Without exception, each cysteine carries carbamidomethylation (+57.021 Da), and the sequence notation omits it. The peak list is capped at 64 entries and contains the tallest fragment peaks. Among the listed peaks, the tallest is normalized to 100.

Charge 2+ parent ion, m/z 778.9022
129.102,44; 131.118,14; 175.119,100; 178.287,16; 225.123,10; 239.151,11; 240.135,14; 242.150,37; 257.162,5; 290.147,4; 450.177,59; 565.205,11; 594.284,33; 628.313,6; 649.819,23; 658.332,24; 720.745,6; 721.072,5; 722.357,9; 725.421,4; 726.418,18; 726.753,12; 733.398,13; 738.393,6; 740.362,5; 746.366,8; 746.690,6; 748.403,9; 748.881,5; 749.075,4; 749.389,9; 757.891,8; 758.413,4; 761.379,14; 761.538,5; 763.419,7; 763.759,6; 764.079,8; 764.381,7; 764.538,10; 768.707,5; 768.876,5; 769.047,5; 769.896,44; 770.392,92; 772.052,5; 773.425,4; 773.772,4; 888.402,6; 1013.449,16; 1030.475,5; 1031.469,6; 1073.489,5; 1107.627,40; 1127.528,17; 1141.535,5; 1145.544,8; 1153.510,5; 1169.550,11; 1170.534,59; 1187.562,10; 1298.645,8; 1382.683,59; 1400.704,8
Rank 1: LQKPNAAIRDCDR (0.99)
Elemental formula: C63H109N23O21S | Explained intensity: 62% | Backbone bonds with an ion: 7 of 12 | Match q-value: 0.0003 | Protein match: Hsc70-interacting protein (St13, Q99L47) | Protein positions: 160-172 | Precursor neutral mass: 1555.790 Da
Peak annotations:
129.102,44 <unassigned>; 131.118,14 <unassigned>; 175.119,100 <y1>; 178.287,16 <unassigned>; 225.123,10 <b2-NH3>; 239.151,11 <unassigned>; 240.135,14 <unassigned>; 242.150,37 <b2>; 257.162,5 <internal-QK>; 290.147,4 <y2>; 450.177,59 <y3>; 565.205,11 <y4>; 594.284,33 <y10++>; 628.313,6 <unassigned>; 649.819,23 <y11-NH3++>; 658.332,24 <y11++>; 720.745,6 <unassigned>; 721.072,5 <unassigned>; 722.357,9 <y12++>; 725.421,4 <unassigned>; 726.418,18 <unassigned>; 726.753,12 <unassigned>; 733.398,13 <unassigned>; 738.393,6 <unassigned>; 740.362,5 <unassigned>; 746.366,8 <unassigned>; 746.690,6 <unassigned>; 748.403,9 <unassigned>; 748.881,5 <unassigned>; 749.075,4 <unassigned>; 749.389,9 <unassigned>; 757.891,8 <unassigned>; 758.413,4 <unassigned>; 761.379,14 <unassigned>; 761.538,5 <unassigned>; 763.419,7 <unassigned>; 763.759,6 <unassigned>; 764.079,8 <unassigned>; 764.381,7 <unassigned>; 764.538,10 <unassigned>; 768.707,5 <unassigned>; 768.876,5 <unassigned>; 769.047,5 <unassigned>; 769.896,44 <prec-H2O++>; 770.392,92 <prec-NH3++>; 772.052,5 <unassigned>; 773.425,4 <unassigned>; 773.772,4 <unassigned>; 888.402,6 <y7-NH3>; 1013.449,16 <unassigned>; 1030.475,5 <unassigned>; 1031.469,6 <unassigned>; 1073.489,5 <y9-NH3>; 1107.627,40 <b10>; 1127.528,17 <unassigned>; 1141.535,5 <unassigned>; 1145.544,8 <unassigned>; 1153.510,5 <unassigned>; 1169.550,11 <y10-H2O>; 1170.534,59 <y10-NH3>; 1187.562,10 <y10>; 1298.645,8 <unassigned>; 1382.683,59 <b12>; 1400.704,8 <unassigned>

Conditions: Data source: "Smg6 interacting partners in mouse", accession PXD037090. Sample organism: Mus musculus. Conditions of this sample: material: chromatoid body from testis; genotype: Smg6 germ-cell conditional knockout (Ngn3-Cre); extract: DDX4 immunoprecipitation (chromatoid body isolation). The protein sample was treated with trypsin for digestion. Instrument and fragmentation method: LTQ Orbitrap Elite, HCD.